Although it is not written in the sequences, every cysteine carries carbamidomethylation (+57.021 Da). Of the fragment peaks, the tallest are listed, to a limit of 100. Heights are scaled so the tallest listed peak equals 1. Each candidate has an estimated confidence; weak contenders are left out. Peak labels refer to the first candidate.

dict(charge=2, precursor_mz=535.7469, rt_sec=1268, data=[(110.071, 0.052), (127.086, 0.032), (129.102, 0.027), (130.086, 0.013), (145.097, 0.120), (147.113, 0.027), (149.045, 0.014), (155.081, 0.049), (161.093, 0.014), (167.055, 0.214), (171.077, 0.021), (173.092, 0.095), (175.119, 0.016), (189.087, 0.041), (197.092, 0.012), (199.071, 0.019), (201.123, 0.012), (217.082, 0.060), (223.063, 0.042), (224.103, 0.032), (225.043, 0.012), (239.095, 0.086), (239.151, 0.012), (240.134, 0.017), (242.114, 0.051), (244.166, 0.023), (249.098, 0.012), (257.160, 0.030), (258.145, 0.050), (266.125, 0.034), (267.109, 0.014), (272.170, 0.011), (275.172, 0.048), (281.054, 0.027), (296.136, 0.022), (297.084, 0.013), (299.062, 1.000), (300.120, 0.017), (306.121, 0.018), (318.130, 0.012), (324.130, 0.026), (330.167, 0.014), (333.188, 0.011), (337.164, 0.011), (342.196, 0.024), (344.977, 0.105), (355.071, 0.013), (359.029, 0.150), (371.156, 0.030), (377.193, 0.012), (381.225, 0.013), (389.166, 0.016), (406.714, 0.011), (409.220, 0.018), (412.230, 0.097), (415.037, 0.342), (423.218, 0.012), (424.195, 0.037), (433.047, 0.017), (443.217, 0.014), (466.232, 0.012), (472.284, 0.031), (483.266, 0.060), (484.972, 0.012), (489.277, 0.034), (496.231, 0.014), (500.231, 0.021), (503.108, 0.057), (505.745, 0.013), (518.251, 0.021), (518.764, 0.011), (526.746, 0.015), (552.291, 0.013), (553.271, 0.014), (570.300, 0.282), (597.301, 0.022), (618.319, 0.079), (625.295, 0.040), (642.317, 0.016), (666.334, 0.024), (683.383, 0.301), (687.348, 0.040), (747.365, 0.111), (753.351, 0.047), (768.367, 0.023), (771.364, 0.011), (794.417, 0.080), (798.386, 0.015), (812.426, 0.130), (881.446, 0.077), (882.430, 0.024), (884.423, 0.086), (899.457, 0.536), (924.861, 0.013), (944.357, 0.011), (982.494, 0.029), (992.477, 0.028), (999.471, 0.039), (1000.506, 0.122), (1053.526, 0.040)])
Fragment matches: y1 175.119, y3 333.188, y5 489.277, y6 618.319, y7 747.365, y8 884.423, y9++ 500.231, b3 324.130, b3-H2O 306.121, a3 296.136, parent-H2O++ 526.746, H immonium 110.071
Match: ADHEEGVTGR
Probability correct: 90%
Calculated mass: 1069.4789 Da | Precursor mass error: +0.4 ppm | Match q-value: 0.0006 | Protein: Uncharacterized protein (g.24196, A0A1B6ELI4) | Position in protein: 180-189 | Observed mass: 1069.479 Da | Residues the ladder does not order: G6-V7, T8-G9
Likely co-fragmented peptide: ATSELSAHQK, charge 2, m/z 536.28; its peaks: y1 147.113, b2 173.092, y2 275.172, b4 389.166, y3 412.230, y4 483.266, y5 570.300, y6 683.383, y7 812.426, y8 899.457, y9 1000.506

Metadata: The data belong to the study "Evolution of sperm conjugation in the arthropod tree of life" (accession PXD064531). Recorded for this sample: organism: Cuerna striata; material: spermatostyles (pooled from several males); extract: SDS-PAGE gel slice, in-gel tryptic digest; fraction: gel slice 2. The digestion used trypsin. Data were collected on Orbitrap Fusion Lumos.